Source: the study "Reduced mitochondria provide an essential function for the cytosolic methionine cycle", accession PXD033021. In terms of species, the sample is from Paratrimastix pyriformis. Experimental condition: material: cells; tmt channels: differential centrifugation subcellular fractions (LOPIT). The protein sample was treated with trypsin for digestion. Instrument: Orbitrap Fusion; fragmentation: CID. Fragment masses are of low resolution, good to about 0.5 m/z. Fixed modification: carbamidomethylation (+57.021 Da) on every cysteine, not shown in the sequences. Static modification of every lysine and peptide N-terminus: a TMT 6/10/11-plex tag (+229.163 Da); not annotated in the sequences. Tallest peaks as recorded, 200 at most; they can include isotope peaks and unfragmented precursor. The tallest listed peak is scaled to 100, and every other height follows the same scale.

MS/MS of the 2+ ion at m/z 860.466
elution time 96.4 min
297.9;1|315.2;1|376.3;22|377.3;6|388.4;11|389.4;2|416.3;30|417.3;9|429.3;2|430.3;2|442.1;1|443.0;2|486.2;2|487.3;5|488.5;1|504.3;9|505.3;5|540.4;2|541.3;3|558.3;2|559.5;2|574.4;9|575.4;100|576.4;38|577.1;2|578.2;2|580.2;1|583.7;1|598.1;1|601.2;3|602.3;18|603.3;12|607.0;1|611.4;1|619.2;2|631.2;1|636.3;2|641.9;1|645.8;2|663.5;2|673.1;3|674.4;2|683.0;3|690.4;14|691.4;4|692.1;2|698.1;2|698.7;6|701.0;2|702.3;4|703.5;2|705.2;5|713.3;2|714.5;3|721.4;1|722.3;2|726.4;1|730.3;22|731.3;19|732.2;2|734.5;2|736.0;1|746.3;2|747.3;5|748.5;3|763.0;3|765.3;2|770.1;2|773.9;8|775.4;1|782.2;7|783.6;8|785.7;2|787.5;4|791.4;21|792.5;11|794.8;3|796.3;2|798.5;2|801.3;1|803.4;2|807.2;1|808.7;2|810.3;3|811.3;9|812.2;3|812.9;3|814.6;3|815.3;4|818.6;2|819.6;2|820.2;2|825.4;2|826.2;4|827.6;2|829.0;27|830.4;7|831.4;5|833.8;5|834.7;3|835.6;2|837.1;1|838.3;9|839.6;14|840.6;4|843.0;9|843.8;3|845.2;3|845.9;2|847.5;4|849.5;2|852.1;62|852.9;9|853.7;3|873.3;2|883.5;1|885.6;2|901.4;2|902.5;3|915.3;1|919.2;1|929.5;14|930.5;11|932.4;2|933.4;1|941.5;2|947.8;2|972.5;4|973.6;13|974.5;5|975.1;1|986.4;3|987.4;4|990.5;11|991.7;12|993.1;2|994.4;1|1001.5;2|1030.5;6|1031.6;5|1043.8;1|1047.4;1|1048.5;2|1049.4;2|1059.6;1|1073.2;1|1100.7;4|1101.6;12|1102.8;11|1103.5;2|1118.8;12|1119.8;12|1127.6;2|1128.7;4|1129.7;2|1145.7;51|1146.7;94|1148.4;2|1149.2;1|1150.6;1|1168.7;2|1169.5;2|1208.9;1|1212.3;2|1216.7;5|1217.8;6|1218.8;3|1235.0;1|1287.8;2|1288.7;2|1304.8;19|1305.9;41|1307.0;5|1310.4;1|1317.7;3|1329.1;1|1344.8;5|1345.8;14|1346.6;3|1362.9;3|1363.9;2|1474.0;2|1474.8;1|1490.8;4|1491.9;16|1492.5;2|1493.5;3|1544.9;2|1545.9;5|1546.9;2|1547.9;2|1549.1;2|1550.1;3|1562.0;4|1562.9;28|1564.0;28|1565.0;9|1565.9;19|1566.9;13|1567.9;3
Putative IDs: {"WWQQATDAQK": "secure"}
PTMs: only the fixed ones
Chemical formula: C73[13C]8H120N18[15N]2O21
Explained intensity: 36%
Cleavages seen: 8 of 9
Protein match: Lysosomal alpha-mannosidase (PAPYR_630, A0ABQ8UYI2)
Organism: Paratrimastix pyriformis
Precursor neutral mass: 1718.917 Da
Order not fixed by the main ion series: Q4-A5
Ions assigned: 376.3 y1+, 377.3 y1+ isotope, 388.4 a1+, 416.3 b1+, 417.3 b1+ isotope, 504.3 y2+, 574.4 a2+, 575.4 y3+, 576.4 y3+ isotope, 602.3 b2+, 690.4 y4+, 691.4 y4+ isotope, 730.3 b3+, 791.4 y5+, 792.5 y5+ isotope, 929.5 b5+, 930.5 b5+ isotope, 972.5 y7-H2O+, 973.6 y7-NH3+, 974.5 y7-NH3+ isotope, 990.5 y7+, 1030.5 b6+, 1100.7 y8-H2O+, 1101.6 y8-NH3+, 1145.7 b7+, 1216.7 b8+, 1304.8 y9+, 1344.8 b9+